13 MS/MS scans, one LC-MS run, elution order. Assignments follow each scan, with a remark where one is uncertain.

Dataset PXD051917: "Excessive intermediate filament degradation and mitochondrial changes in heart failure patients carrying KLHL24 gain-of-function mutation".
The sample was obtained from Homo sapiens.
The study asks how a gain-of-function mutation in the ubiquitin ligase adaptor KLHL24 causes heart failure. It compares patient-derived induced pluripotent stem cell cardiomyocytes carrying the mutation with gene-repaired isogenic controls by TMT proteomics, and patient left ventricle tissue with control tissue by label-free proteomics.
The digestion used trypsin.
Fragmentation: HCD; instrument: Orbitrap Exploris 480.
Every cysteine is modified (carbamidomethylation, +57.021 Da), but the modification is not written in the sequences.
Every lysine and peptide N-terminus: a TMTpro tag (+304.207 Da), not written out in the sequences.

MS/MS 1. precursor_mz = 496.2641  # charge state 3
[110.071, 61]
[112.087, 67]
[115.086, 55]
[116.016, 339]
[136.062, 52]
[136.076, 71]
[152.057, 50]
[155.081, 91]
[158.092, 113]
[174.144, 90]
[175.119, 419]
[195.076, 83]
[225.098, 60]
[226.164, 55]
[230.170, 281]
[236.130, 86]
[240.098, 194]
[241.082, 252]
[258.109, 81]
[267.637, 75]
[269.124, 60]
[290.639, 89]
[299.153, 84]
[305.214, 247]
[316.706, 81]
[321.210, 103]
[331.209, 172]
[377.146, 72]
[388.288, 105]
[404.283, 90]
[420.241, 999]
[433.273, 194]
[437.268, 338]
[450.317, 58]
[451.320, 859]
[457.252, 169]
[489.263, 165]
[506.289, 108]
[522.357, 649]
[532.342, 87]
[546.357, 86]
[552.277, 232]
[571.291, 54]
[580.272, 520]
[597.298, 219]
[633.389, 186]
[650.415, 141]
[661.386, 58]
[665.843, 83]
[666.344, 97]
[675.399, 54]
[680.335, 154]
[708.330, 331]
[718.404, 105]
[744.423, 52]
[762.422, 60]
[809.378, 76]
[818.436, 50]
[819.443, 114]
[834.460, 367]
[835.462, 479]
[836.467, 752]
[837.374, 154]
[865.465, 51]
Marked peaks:
  451.32 y1+ +K
  226.16 y1++
  522.36 y2+ +A
  650.42 y3+ +Q
  420.24 b1+ +D
  580.27 b2+ +C
  708.33 b3+ +Q
  837.37 b4+ +E
  633.39 y3-NH3+
  552.28 a2+
  680.34 a3+
  809.38 a4+
  305.21 cleaved tag
Candidate sequences:
1. DCQEQAK, 99%
Modified residues: only the fixed ones
Matched intensity: 39%
Measured neutral mass: 1485.770 Da
Order taken from the database: none

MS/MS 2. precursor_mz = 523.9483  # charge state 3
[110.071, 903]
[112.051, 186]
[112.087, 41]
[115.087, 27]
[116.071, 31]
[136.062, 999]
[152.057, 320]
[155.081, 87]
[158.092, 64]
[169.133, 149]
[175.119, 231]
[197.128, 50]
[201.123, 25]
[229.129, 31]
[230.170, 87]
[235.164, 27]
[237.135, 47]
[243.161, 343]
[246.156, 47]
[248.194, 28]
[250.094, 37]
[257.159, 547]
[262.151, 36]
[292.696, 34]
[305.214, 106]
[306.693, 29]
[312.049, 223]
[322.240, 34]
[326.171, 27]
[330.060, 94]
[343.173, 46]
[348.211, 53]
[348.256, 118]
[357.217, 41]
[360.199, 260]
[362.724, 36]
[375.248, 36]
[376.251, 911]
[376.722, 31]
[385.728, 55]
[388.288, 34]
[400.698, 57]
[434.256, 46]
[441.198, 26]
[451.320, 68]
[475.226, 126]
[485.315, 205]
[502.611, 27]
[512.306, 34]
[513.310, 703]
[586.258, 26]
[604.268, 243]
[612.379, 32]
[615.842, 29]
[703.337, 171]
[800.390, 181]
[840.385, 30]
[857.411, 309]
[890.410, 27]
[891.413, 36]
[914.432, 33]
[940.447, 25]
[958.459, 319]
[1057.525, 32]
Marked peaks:
  175.12 y1+ +R
  246.16 y2+ +A
  360.20 y3+ +N
  475.23 y4+ +D
  604.27 y5+ +E
  703.34 y6+ +V
  800.39 y7+ +P
  400.70 y7++
  857.41 y8+ +G
  958.46 y9+ +T
  1057.53 y10+ +V
  376.25 b1+ +A
  513.31 b2+ +H
  257.16 b2++
  612.38 b3+ +V
  306.69 b3++
  357.22 b4++ +T
  385.73 b5++ +G
  434.26 b6++ +P
  158.09 y1-NH3+
  229.13 y2-NH3+
  343.17 y3-NH3+
  586.26 y5-H2O+
  840.39 y8-NH3+
  940.45 y9-H2O+
  348.21 b4-H2O++
  376.72 b5-H2O++
  348.26 a1+
  485.32 a2+
  155.08 internal-GP
  169.13 internal-PV-CO
  197.13 internal-PV
  201.12 internal-VT
  237.14 internal-HV
  326.17 internal-PVE
  441.20 internal-PVED
  110.07 imm. H
  112.09 imm. R-NH3
  305.21 cleaved tag
Candidate sequences:
1. AHVTGPVEDNAR, 99%
Modified residues: only the fixed ones
Matched intensity: 69%
Measured neutral mass: 1568.823 Da
Order taken from the database: none

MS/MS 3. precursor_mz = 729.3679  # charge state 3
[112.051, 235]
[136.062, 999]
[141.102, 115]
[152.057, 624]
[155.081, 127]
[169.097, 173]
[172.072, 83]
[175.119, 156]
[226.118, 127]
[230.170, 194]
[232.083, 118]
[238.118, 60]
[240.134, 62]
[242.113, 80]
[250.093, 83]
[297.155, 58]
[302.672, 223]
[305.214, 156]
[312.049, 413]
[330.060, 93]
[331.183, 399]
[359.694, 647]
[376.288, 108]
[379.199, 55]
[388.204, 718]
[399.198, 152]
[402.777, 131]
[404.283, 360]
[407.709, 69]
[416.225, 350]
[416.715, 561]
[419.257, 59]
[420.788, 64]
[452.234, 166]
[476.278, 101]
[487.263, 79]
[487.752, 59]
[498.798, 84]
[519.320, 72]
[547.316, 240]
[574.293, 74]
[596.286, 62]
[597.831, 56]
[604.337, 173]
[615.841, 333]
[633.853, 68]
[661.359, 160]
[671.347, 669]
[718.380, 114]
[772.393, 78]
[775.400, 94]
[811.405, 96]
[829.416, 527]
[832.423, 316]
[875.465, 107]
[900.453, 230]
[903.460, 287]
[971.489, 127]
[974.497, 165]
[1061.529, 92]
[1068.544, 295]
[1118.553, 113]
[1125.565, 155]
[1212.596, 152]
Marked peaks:
  175.12 y1+ +R
  416.23 y4+ +PGS
  487.26 y5+ +A
  574.29 y6+ +S
  671.35 y7+ +P
  772.39 y8+ +T
  829.42 y9+ +G
  900.45 y10+ +A
  971.49 y11+ +A
  1068.54 y12+ +P
  1125.57 y13+ +G
  1212.60 y14+ +S
  419.26 b2+ +GG
  476.28 b3+ +G
  547.32 b4+ +A
  604.34 b5+ +G
  661.36 b6+ +G
  718.38 b7+ +G
  775.40 b8+ +G
  832.42 b9+ +G
  903.46 b10+ +A
  974.50 b11+ +A
  1061.53 b12+ +S
  1118.55 b13+ +G
  399.20 y4-NH3+
  811.41 y9-H2O+
  519.32 a4+
  875.47 a10+
  172.07 internal-GGG
  226.12 internal-GPA
  240.13 internal-PAA
  242.11 internal-SGP
  297.16 internal-GPAA
  305.21 cleaved tag
Candidate sequences:
1. GGGAGGGGGAASGPAAGTPSAPGSR, 99%
Modified residues: only the fixed ones
Matched intensity: 44%
Measured neutral mass: 2185.082 Da
Order taken from the database: G1-G2, P22-S24

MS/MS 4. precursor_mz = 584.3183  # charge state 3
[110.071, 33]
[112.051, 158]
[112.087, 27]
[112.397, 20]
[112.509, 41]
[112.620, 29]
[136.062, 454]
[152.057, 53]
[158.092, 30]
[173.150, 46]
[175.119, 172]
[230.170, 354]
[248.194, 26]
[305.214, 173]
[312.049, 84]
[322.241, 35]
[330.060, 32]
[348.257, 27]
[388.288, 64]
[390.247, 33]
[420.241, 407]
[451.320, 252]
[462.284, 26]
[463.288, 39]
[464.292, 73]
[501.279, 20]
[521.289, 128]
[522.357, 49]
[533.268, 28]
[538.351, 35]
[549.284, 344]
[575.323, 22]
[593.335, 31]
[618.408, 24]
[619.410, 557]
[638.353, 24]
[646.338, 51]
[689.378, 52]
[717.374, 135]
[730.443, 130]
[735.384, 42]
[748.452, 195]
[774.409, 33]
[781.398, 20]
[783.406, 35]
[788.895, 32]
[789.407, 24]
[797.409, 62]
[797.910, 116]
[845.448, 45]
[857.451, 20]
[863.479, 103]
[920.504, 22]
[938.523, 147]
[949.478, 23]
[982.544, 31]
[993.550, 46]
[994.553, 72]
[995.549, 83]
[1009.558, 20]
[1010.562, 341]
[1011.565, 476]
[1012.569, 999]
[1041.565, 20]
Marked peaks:
  175.12 y1+ +R
  533.27 y5+
  774.41 y8+ +GAL
  845.45 y9+ +A
  638.35 b10++
  158.09 y1-NH3+
  112.09 imm. R-NH3
  305.21 cleaved tag
Candidate sequences:
1. SRTQEAGALGVSDR, 90%
Modified residues: only the fixed ones
Matched intensity: 7%
Measured neutral mass: 1749.933 Da
Order taken from the database: S1-E5, G7-L9, V11-D13

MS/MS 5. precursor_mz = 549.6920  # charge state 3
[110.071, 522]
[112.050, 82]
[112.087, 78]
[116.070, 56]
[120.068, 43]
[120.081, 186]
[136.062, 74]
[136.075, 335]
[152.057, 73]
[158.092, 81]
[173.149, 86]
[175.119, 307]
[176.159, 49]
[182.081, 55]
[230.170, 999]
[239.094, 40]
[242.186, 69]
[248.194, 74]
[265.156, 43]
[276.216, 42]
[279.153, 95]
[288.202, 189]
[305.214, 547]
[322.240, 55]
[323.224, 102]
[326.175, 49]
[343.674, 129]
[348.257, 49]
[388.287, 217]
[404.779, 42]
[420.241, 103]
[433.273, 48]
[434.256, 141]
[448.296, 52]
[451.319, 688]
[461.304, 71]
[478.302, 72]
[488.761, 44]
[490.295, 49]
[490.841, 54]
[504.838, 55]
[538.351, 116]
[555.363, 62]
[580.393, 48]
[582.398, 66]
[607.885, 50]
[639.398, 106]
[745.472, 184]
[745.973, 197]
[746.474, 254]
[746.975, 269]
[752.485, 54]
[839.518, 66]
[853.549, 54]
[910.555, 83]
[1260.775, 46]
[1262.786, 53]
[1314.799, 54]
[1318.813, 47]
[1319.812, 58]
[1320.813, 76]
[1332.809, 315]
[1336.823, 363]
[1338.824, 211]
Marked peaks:
  451.32 y1+ +K
  538.35 y2+ +S
  639.40 y3+ +T
  752.49 y4+ +I
  839.52 y5+ +S
  910.56 y6+ +A
  404.78 b2++ +KA
  448.30 b3++ +S
  504.84 b4++ +I
  555.36 b5++ +T
  305.21 cleaved tag
Candidate sequences:
1. KASITSK, 50%
2. KASLTSK, 40%
Measured neutral mass: 1646.054 Da

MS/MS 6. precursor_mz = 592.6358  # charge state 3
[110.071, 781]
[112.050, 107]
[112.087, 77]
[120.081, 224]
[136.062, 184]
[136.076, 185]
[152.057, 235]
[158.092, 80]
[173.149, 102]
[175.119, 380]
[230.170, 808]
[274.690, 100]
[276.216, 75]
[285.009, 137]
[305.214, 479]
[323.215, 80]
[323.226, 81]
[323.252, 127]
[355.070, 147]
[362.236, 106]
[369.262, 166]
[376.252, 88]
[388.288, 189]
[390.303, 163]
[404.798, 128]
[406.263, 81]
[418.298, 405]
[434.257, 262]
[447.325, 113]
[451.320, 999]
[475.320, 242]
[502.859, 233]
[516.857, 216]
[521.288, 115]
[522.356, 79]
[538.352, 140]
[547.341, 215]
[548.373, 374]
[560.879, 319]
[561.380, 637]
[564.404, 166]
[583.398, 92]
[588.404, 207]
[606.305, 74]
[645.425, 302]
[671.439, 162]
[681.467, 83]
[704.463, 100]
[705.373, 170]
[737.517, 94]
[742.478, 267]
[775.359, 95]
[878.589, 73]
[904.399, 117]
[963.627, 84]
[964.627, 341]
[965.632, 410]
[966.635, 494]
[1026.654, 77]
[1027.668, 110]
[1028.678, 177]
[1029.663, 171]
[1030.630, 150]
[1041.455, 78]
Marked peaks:
  175.12 y1+ +R
  775.36 y6+
  904.40 y7+ +E
  1041.46 y8+ +H
  362.24 b1+ +G
  475.32 b2+ +L
  588.40 b3+ +I
  158.09 y1-NH3+
  671.44 b4-CH4SO+
  447.33 a2+
  110.07 imm. H
  112.09 imm. R-NH3
  305.21 cleaved tag
Candidate sequences:
1. GLIM[Oxidation]HEEENLDR, 99%
Modified residues: oxidation on M4
Matched intensity: 21%
Measured neutral mass: 1774.886 Da
Order taken from the database: E7-D11

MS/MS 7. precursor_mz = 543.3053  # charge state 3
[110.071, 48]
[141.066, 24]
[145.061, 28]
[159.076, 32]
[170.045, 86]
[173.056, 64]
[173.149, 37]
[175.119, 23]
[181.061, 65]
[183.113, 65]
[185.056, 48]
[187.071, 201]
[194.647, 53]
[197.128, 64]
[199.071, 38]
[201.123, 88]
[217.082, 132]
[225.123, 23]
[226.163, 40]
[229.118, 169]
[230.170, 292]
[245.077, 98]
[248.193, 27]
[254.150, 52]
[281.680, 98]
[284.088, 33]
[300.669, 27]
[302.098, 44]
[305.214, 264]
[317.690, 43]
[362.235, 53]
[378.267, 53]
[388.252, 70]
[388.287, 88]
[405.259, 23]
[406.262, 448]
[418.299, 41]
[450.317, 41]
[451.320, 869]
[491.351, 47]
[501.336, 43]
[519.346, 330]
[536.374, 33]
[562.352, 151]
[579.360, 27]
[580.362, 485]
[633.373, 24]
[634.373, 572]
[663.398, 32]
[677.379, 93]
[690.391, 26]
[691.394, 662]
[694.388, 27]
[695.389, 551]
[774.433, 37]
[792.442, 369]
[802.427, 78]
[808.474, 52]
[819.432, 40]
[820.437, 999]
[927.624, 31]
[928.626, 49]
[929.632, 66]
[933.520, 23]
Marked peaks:
  451.32 y1+ +K
  226.16 y1++
  580.36 y2+ +E
  695.39 y3+ +D
  808.47 y4+ +L
  406.26 b1+ +T
  519.35 b2+ +L
  634.37 b3+ +D
  691.39 b4+ +G
  820.44 b5+ +E
  933.52 b6+ +L
  562.35 y2-H2O+
  281.68 y2-H2O++
  677.38 y3-H2O+
  501.34 b2-H2O+
  802.43 b5-H2O+
  378.27 a1+
  491.35 a2+
  663.40 a4+
  792.44 a5+
  145.06 internal-DG-CO
  159.08 internal-GE-CO
  173.06 internal-DG
  187.07 internal-GE
  201.12 internal-LD-CO
  217.08 internal-DE-CO
  229.12 internal-LD
  245.08 internal-DE
  284.09 internal-DGE-H2O
  302.10 internal-DGE
  305.21 cleaved tag
Candidate sequences:
1. TLDGELDEK, 99%
Modified residues: only the fixed ones
Matched intensity: 81%
Measured neutral mass: 1626.894 Da
Order taken from the database: none

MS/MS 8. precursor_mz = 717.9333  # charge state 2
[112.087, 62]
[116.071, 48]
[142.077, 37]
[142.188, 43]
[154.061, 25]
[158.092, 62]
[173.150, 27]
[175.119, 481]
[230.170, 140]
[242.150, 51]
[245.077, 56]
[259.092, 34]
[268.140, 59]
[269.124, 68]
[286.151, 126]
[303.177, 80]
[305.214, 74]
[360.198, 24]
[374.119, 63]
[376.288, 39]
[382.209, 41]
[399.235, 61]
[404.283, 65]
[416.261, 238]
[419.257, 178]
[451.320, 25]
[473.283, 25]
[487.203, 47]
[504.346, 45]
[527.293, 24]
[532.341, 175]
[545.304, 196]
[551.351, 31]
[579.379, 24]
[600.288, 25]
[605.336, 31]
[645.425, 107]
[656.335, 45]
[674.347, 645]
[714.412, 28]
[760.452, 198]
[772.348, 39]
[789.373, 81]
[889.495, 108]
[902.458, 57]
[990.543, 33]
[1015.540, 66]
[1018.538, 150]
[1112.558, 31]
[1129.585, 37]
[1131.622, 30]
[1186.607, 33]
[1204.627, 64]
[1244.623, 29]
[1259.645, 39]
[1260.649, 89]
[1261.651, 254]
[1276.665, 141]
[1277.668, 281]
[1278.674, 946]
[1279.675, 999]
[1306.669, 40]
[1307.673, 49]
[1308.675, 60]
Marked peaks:
  451.32 y1+ +K
  579.38 y3+ +GA
  404.28 b1+ +V
  551.35 b2+ +F
  714.41 b3+ +Y
  504.35 y2-H2O+
  376.29 a1+
  305.21 cleaved tag
Candidate sequences:
1. VFYAAGAK, 55%
2. MSALVRGLQR, 10%
Measured neutral mass: 1433.852 Da
Probably mixed in: NLLDEELQR (2+), giving y1+ 175.12, y2+ 303.18, y3+ 416.26, b2+ 532.34, y4+ 545.30, b3+ 645.43, y5+ 674.35, b4+ 760.45, y6+ 789.37, b5+ 889.50, y7+ 902.46, y8+ 1015.54, b6+ 1018.54, b7+ 1131.62

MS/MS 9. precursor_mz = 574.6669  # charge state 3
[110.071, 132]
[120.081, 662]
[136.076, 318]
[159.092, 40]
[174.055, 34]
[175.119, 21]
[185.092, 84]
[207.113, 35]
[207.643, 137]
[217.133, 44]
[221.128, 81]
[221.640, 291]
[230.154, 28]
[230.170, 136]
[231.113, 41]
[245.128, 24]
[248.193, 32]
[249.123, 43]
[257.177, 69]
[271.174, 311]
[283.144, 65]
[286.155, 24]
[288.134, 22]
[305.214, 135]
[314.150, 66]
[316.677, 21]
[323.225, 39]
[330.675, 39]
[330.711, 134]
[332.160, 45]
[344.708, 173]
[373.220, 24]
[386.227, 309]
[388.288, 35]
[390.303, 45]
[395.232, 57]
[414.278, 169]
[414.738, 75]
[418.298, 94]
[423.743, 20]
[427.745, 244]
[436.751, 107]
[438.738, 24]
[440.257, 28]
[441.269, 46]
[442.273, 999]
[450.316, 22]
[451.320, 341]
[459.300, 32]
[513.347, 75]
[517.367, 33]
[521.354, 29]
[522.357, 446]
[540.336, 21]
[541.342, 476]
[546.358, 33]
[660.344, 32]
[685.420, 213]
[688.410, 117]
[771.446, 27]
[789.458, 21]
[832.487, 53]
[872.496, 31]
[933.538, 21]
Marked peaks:
  451.32 y1+ +K
  522.36 y2+ +A
  685.42 y3+ +Y
  832.49 y4+ +F
  933.54 y5+ +T
  442.27 b1+ +H
  221.64 b1++
  541.34 b2+ +V
  271.17 b2++
  688.41 b3+ +F
  344.71 b3++
  789.46 b4+ +T
  395.23 b4++
  771.45 b4-H2O+
  386.23 b4-H2O++
  872.50 b5-H2O+
  436.75 b5-H2O++
  414.28 a1+
  513.35 a2+
  221.13 internal-FT-CO
  231.11 internal-FT-H2O
  249.12 internal-FT
  110.07 imm. H
  120.08 imm. F
  136.08 imm. Y
  305.21 cleaved tag
Candidate sequences:
1. HVFTTFYAK, 99%
Modified residues: only the fixed ones
Matched intensity: 74%
Measured neutral mass: 1720.979 Da
Order taken from the database: none

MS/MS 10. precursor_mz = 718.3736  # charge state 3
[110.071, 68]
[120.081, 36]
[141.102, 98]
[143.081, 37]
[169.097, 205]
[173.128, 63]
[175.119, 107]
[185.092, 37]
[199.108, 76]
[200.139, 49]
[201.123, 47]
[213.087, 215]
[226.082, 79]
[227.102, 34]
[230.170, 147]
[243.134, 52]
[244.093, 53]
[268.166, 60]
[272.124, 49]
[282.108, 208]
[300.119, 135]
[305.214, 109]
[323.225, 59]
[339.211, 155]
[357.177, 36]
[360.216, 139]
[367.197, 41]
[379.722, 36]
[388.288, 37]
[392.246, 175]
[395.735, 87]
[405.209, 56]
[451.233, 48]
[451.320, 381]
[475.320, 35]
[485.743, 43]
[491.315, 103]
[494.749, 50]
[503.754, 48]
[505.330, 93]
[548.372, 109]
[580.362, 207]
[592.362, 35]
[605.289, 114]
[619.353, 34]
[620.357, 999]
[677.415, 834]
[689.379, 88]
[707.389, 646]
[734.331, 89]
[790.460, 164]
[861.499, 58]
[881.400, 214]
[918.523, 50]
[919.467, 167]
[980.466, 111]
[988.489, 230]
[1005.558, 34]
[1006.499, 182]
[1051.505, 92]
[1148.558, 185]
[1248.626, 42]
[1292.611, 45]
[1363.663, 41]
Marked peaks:
  175.12 y1+ +R
  405.21 y3+ +TE
  605.29 y5+ +AE
  734.33 y6+ +E
  881.40 y7+ +F
  980.47 y8+ +V
  1051.51 y9+ +A
  1148.56 y10+ +P
  1292.61 y12+ +GS
  392.25 b1+ +S
  491.32 b2+ +V
  620.36 b3+ +E
  790.46 b5+ +VA
  861.50 b6+ +A
  918.52 b7+ +G
  1005.56 b8+ +S
  592.36 a3+
  268.17 internal-PAV
  120.08 imm. F
  305.21 cleaved tag
Candidate sequences:
1. SVEVAAGSPAVFEAETER, 99%
Modified residues: only the fixed ones
Matched intensity: 34%
Measured neutral mass: 2152.099 Da
Order taken from the database: V4-A5, A14-E15, T16-E17

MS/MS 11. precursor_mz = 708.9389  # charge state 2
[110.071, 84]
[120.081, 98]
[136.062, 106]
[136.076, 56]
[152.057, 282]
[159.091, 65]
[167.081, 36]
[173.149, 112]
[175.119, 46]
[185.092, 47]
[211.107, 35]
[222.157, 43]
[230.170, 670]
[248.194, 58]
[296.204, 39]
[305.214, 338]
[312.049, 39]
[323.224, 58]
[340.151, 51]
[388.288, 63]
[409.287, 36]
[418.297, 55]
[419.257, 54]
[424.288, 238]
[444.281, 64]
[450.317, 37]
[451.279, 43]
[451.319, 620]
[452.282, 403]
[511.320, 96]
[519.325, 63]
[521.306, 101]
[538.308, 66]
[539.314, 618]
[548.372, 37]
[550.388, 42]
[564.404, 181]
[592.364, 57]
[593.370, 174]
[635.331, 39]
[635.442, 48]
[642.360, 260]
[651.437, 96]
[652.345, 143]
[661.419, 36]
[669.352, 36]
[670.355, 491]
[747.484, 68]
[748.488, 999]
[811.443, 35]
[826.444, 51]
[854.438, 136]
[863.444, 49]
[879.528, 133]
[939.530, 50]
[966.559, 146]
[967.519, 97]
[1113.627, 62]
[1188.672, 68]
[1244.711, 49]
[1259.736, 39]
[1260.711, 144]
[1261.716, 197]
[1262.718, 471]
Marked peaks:
  451.32 y1+ +K
  564.40 y2+ +L
  651.44 y3+ +S
  419.26 b1+ +N
  966.56 b6+
  120.08 imm. F
  305.21 cleaved tag
Candidate sequences:
1. NFLSSLK, 25%
2. NFISSLK, 25%
Measured neutral mass: 1415.863 Da

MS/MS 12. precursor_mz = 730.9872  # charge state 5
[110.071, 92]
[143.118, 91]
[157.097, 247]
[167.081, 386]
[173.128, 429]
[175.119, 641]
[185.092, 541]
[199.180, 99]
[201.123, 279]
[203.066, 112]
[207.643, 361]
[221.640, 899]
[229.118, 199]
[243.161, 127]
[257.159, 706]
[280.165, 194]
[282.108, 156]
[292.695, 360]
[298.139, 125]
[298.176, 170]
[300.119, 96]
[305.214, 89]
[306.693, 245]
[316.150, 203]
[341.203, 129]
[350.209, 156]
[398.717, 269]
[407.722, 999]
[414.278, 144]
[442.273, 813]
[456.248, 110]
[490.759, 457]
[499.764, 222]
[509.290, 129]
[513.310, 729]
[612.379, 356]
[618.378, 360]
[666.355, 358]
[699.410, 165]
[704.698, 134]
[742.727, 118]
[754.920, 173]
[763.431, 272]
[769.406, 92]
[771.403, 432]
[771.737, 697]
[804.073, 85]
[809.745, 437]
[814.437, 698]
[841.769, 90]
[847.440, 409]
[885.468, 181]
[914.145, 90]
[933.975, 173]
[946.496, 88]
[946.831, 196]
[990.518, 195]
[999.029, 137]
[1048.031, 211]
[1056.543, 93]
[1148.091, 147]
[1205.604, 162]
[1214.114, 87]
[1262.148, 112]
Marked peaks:
  175.12 y1+ +R
  763.43 y12++
  509.29 y12+++
  885.47 y14++ +ED
  999.03 y16++ +LN
  666.36 y16+++
  1056.54 y17++ +D
  704.70 y17+++
  771.40 y19+++ +SL
  1214.11 y20++ +D
  809.75 y20+++
  847.44 y21+++ +L
  914.15 y23+++ +SI
  946.50 y24+++ +P
  442.27 b1+ +H
  221.64 b1++
  513.31 b2+ +A
  257.16 b2++
  612.38 b3+ +V
  306.69 b3++
  699.41 b4+ +S
  350.21 b4++
  814.44 b5+ +D
  407.72 b5++
  456.25 b6++ +P
  499.76 b7++ +S
  769.41 y6-NH3+
  754.92 y12-NH3++
  933.98 y15-NH3++
  990.52 y16-NH3++
  1048.03 y17-NH3++
  1148.09 y19-NH3++
  1205.60 y20-NH3++
  1262.15 y21-NH3++
  341.20 b4-H2O++
  398.72 b5-H2O++
  490.76 b7-H2O++
  414.28 a1+
  157.10 internal-PS-CO
  167.08 internal-PS-H2O
  173.13 internal-SI-CO
  185.09 internal-PS
  201.12 internal-SI
  203.07 internal-SD
  229.12 internal-LD
  280.17 internal-PSI-H2O
  282.11 internal-SDP-H2O
  298.14 internal-LDS-H2O
  298.18 internal-PSI
  300.12 internal-SDP
  316.15 internal-LDS
  110.07 imm. H
  305.21 cleaved tag
  771.74 y19+++ isotope
  946.83 y24+++ isotope
Candidate sequences:
1. HAVSDPSILDSLDLNEDEREVLINNINRR, 99%
Modified residues: only the fixed ones
Matched intensity: 90%
Measured neutral mass: 3649.900 Da
Order taken from the database: S11-L12, L14-N15, E16-D17, E18-R28

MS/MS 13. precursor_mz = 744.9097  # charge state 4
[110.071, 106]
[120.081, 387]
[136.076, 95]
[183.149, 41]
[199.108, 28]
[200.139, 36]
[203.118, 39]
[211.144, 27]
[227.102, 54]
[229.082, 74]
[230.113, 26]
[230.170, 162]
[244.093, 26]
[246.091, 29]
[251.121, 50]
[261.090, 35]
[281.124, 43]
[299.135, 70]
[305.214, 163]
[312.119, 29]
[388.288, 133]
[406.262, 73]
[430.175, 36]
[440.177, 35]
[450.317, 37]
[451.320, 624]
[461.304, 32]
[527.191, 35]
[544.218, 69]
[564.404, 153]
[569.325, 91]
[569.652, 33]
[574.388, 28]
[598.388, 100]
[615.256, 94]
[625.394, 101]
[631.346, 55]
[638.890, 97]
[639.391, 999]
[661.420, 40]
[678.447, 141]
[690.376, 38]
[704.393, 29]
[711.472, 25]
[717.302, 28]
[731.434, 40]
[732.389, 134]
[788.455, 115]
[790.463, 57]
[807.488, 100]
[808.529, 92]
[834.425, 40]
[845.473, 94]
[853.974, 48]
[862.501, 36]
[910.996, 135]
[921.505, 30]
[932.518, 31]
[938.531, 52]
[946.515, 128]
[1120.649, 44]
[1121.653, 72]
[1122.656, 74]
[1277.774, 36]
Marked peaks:
  451.32 y1+ +K
  564.40 y2+ +L
  678.45 y3+ +N
  807.49 y4+ +E
  938.53 y5+ +M
  406.26 b1+ +T
  569.33 b2+ +Y
  732.39 b3+ +Y
  845.47 b4+ +L
  1277.77 b5+ +K
  639.39 b5++
  731.43 b7++ +PS
  788.46 b8++ +N
  853.97 b9++ +M
  911.00 b10++ +N
  946.52 b11++ +A
  661.42 y3-NH3+
  790.46 y4-NH3+
  921.51 y5-NH3+
  704.39 a3+
  244.09 internal-EN
  246.09 internal-NM
  261.09 internal-ME
  281.12 internal-PSN-H2O
  299.14 internal-PSN
  430.18 internal-PSNM
  544.22 internal-PSNMN
  615.26 internal-PSNMNA
  120.08 imm. F
  136.08 imm. Y
  305.21 cleaved tag
Candidate sequences:
1. TYYLKPSNMNAFMENLK, 99%
Modified residues: only the fixed ones
Matched intensity: 69%
Measured neutral mass: 2975.610 Da
Order taken from the database: P6-S7